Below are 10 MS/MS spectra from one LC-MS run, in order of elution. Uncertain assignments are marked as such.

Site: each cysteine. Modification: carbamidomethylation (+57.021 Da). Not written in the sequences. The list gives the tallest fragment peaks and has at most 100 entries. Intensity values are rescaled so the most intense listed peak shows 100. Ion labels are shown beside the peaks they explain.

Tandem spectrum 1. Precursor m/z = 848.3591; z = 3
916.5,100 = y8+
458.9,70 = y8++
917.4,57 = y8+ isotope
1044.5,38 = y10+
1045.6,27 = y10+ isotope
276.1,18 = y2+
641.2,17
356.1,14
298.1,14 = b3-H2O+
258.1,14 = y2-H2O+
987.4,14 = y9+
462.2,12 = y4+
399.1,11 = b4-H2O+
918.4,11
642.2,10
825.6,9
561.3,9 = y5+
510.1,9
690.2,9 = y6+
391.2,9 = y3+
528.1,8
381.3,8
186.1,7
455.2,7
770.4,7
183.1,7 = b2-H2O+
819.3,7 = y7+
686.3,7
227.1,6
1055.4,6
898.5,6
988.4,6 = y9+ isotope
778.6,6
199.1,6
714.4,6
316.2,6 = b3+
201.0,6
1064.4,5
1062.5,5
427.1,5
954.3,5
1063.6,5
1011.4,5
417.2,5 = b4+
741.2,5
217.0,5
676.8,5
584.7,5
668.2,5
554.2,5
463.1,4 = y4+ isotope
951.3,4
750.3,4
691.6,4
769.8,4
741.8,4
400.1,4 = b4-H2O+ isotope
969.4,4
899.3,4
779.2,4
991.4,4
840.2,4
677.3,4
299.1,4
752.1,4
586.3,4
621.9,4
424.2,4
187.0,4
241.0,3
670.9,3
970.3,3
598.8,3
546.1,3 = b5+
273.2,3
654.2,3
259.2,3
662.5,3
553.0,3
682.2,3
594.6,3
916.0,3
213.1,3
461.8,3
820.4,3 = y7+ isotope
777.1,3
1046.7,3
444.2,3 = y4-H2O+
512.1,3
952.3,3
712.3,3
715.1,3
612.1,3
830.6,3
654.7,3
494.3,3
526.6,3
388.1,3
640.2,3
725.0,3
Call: EADTEANHTESGQEGAPEEVADEK
Match confidence: very strong
Also possible: none close

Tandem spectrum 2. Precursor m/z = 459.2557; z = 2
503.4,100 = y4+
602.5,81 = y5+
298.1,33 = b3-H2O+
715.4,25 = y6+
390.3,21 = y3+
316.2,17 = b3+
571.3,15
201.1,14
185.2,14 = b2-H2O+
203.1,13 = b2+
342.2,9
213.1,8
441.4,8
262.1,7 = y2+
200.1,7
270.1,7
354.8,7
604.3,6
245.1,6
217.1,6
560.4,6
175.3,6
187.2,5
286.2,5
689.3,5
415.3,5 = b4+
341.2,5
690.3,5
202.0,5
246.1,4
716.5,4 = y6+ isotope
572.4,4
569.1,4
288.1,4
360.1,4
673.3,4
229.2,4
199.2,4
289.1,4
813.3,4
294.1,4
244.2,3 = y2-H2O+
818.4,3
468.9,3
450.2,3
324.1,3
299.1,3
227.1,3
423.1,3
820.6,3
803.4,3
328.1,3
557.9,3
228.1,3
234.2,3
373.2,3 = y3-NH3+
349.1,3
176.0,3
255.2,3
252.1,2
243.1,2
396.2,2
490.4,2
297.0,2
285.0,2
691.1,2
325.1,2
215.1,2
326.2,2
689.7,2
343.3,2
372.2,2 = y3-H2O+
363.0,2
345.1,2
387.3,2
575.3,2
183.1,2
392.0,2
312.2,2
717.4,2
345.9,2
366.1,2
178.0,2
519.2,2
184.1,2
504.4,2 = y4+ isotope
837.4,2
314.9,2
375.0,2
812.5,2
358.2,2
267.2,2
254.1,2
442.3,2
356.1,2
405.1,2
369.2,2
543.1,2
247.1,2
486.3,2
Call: DSLVLQSR
Match confidence: very strong
Also possible: none close

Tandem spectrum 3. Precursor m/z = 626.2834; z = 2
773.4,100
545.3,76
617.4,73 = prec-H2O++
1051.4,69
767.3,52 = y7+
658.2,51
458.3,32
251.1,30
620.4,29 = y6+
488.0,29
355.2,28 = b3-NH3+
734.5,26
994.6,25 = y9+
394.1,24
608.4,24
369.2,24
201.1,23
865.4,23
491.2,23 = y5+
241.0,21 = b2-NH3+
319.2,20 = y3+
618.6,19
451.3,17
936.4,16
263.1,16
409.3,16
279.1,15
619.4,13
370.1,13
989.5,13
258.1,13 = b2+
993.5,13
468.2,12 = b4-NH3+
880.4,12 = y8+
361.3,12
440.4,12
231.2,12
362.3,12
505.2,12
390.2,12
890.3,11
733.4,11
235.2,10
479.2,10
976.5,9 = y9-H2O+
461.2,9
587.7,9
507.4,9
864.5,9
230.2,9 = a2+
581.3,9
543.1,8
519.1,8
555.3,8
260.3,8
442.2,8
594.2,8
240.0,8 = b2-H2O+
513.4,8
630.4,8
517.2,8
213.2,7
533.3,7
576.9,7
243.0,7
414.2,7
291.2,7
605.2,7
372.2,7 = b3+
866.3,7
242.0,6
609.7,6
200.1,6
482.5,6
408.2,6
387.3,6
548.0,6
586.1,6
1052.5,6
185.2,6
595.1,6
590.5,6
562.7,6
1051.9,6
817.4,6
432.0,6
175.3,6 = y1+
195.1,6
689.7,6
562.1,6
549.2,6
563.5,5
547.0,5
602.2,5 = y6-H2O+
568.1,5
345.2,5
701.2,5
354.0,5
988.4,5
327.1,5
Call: QENLFEGDSGR
Match confidence: very strong
Also possible: none close

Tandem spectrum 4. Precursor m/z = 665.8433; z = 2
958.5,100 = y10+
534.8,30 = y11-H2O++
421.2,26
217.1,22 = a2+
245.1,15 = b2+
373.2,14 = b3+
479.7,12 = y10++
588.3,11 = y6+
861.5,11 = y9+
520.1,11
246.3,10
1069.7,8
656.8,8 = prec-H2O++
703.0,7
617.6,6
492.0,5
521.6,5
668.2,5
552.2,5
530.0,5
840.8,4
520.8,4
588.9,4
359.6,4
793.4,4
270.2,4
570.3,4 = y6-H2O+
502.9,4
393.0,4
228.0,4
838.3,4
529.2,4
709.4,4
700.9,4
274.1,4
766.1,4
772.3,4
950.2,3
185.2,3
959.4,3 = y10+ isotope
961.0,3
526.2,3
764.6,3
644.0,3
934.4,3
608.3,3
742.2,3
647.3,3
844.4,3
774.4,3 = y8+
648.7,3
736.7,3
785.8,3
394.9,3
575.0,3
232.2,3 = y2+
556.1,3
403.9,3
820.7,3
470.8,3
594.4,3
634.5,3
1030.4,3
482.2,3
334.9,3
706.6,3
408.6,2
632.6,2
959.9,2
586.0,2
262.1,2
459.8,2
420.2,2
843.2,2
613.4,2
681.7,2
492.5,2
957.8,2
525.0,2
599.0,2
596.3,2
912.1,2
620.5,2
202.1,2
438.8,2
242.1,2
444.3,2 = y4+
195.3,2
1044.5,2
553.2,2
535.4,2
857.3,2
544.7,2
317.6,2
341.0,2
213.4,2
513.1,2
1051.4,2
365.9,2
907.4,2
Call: MIQPSADGSLVGR
Match confidence: very strong
Also possible: none close

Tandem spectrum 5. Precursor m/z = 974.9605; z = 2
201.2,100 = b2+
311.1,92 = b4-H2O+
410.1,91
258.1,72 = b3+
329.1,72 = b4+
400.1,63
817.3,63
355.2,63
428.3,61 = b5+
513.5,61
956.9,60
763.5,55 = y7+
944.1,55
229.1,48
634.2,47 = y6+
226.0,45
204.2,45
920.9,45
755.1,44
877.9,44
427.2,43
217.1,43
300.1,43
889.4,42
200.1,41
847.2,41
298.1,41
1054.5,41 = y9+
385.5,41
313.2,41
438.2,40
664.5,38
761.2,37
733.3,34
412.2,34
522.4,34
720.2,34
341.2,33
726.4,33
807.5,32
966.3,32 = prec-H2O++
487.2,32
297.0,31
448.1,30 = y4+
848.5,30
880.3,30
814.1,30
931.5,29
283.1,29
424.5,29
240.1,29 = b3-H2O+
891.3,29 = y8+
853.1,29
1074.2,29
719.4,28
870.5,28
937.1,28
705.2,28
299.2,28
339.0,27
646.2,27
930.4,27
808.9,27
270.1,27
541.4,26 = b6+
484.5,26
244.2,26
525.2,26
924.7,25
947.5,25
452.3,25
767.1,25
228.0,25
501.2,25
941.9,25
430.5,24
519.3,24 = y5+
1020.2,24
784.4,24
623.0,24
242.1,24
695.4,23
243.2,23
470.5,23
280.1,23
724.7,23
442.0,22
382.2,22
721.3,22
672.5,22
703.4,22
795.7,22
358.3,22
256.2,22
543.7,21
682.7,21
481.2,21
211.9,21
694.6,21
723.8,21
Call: EAGAVLPEQYQEDASDVK
Match confidence: very strong
Also possible: none close

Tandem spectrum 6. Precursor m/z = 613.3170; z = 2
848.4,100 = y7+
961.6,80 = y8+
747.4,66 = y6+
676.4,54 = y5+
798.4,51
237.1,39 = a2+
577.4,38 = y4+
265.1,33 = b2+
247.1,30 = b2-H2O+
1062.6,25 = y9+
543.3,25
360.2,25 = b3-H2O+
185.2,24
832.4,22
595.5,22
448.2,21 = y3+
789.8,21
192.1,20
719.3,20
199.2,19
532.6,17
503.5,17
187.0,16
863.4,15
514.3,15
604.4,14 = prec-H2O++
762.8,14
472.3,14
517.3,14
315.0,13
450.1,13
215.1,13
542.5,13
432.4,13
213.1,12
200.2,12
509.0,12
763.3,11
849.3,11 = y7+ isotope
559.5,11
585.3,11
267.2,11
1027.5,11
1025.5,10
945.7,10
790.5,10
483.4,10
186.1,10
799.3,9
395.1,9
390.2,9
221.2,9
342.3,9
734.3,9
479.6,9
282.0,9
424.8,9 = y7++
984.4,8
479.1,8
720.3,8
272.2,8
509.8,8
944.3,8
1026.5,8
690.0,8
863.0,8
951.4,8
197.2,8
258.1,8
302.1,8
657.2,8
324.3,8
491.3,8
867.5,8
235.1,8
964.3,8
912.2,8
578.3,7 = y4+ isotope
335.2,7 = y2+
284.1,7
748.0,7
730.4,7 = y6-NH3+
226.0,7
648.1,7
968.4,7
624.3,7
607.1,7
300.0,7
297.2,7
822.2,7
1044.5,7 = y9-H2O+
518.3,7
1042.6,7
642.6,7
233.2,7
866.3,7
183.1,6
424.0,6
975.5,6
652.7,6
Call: YTLTAVELCR
Match confidence: very strong
Also possible: none close

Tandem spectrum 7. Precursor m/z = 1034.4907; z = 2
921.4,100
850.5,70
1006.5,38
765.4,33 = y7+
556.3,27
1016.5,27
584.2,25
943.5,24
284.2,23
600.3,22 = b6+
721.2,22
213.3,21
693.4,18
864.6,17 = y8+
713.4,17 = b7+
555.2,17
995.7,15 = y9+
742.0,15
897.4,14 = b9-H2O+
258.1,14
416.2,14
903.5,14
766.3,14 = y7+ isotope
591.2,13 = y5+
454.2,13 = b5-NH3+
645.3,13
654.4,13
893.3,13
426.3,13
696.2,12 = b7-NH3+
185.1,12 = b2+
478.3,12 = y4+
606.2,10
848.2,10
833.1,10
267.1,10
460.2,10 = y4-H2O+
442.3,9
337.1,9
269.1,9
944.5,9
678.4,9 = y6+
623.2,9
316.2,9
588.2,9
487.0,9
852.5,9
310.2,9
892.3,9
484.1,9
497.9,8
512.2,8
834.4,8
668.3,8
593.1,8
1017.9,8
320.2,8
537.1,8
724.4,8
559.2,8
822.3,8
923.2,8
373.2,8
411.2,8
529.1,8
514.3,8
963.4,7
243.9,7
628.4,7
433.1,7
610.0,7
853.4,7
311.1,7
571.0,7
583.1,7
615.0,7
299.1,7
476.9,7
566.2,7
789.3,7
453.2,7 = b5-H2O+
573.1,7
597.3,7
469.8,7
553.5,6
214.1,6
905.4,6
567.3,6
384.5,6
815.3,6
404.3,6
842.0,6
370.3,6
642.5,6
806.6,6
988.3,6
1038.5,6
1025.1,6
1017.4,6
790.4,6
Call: IADGNEITTGTMVSSIDSEK
Match confidence: strong
Also possible: none close

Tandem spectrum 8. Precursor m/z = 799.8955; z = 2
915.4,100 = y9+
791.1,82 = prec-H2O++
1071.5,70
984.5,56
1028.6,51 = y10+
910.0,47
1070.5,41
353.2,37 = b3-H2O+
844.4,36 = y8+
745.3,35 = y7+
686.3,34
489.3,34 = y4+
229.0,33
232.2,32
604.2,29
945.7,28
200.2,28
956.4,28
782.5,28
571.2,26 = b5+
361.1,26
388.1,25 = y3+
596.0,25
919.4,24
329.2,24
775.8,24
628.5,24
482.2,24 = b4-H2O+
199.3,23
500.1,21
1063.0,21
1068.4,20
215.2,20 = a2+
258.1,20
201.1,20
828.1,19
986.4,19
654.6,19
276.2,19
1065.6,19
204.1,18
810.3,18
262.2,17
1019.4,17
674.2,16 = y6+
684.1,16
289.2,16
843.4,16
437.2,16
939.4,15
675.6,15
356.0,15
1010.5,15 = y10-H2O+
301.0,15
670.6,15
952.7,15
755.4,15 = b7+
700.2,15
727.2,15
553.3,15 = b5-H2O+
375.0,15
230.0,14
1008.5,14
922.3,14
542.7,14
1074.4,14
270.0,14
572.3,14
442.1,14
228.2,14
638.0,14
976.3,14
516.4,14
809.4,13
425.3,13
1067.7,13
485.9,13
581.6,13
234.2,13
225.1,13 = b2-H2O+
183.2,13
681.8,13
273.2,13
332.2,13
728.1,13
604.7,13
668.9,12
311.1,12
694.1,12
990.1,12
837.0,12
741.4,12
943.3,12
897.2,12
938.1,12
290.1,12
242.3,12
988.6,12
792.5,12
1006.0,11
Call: EIQEAIAVANATTMH
Match confidence: very strong
Also possible: none close

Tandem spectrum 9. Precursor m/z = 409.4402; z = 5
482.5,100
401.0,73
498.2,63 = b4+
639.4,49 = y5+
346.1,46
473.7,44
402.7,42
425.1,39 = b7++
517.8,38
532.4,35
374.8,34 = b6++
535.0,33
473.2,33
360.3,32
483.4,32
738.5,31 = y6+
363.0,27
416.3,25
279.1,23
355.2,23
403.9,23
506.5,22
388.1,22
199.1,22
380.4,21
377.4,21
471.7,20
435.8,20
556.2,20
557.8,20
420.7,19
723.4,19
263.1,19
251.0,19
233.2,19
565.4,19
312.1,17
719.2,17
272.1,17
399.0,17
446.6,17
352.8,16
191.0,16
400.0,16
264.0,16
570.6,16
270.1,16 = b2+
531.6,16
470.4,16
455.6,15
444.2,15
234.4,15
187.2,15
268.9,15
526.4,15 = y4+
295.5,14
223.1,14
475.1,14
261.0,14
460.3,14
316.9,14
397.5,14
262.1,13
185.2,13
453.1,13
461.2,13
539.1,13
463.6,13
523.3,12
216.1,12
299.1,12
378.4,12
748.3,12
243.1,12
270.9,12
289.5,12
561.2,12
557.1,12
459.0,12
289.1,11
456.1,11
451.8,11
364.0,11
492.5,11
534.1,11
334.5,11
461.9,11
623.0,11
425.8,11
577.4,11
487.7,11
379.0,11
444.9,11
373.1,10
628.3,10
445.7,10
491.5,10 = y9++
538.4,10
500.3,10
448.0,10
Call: RLIDLHTNVATAVLEHIK
Match confidence: very strong
Also possible: none close

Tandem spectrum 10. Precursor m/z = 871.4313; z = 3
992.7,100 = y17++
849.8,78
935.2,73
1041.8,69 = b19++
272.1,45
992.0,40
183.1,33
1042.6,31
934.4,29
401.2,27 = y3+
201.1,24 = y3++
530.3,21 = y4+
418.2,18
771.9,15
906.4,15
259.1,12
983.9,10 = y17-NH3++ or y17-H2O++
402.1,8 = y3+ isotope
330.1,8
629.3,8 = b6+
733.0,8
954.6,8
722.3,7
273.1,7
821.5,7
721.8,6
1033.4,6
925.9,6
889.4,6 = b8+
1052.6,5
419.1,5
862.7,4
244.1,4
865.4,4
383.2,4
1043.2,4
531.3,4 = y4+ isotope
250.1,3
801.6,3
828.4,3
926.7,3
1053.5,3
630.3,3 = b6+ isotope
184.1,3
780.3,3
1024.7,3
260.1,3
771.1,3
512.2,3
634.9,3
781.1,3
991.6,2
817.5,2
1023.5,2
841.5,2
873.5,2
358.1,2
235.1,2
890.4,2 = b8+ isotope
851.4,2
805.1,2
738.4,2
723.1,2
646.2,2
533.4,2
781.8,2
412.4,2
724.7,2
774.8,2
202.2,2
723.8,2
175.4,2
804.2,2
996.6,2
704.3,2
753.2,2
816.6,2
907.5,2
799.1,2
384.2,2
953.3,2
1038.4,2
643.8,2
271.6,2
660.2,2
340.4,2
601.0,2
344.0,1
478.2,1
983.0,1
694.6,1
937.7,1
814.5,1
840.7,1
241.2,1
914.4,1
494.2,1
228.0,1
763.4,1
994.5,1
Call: VMTAILMENTPGSENHEDIELLR
Match confidence: moderate
Also possible: none close

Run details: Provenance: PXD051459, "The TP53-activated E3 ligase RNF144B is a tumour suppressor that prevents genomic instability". The biological source of the sample is Mus musculus. Conditions of this sample: material: oncogene-expressing (E1A, HRas G12V) mouse embryonic fibroblasts; genotype: Rnf144b knockdown (shRNA); medium: DMEM with 10% FBS. The protease used was trypsin. The measurements used Orbitrap Eclipse as the mass spectrometer and HCD for fragmentation. Fragments were measured at unit resolution, so match them within 0.5 m/z.